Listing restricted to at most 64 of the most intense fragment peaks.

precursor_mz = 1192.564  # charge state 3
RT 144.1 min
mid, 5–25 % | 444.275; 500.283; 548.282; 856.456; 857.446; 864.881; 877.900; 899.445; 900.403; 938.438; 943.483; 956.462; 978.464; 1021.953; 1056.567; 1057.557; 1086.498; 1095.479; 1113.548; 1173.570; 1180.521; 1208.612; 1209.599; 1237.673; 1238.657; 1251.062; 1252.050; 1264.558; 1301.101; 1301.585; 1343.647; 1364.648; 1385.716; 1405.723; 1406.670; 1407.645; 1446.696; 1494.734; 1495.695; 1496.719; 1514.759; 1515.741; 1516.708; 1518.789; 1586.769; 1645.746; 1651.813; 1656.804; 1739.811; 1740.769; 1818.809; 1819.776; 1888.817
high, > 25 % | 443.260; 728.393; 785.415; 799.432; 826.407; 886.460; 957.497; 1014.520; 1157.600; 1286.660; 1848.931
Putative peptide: unknown

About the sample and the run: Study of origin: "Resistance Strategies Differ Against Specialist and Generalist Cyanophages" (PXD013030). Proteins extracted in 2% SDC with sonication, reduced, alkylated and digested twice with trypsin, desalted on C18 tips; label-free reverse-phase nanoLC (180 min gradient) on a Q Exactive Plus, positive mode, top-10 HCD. Sample conditions: organism: Synechococcus; treatment: cyanophage infection. The proteins underwent trypsin digestion. The peptide ions were fragmented by HCD.